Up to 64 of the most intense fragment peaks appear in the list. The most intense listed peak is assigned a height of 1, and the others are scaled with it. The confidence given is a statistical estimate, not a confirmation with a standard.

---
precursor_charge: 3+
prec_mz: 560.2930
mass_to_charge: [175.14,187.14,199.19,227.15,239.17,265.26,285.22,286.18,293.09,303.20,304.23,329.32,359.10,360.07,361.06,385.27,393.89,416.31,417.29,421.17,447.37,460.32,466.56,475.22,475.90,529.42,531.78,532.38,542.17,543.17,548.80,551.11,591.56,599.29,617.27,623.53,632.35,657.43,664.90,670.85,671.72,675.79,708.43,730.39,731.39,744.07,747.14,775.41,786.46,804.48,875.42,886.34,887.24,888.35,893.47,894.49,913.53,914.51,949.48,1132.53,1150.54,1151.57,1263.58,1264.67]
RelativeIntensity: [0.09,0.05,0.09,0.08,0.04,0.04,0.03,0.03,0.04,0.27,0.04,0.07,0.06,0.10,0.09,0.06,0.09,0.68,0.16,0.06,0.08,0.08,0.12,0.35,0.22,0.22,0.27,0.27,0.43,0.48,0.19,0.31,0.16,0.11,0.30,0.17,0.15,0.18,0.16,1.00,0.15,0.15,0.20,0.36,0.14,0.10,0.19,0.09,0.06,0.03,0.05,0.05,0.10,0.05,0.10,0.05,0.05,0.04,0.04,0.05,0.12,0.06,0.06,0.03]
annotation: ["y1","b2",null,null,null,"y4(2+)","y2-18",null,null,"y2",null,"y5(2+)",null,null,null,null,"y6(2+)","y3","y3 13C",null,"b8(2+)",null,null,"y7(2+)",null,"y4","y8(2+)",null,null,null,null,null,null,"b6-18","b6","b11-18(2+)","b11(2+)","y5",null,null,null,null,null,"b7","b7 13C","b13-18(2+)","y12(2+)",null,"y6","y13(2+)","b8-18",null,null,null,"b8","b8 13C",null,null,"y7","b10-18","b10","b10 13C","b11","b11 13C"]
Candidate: ADTDTLLYEQIIQR
Est. probability: 0.99
Runners-up: none in contention
Modifications: none; Formula: C73H119N19O26; Calculated mass: 1677.8574 Da; Error: -0.1 ppm; Protein match: SWI/SNF chromatin-remodeling complex subunit SNF5 (SNF5, P18480); Position in protein: 332-345; Organism: Saccharomyces cerevisiae; Measured neutral mass: 1677.857 Da

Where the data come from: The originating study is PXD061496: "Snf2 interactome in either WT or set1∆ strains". The specimen is from Saccharomyces cerevisiae. Recorded for this sample: material: Snf2-GFP affinity purification; extract: GFP nanobody pull-down, in-gel trypsin digest. Proteolysis: trypsin. Spectra were acquired on Orbitrap Fusion. Fragments were measured at unit resolution, so match them within 0.5 m/z.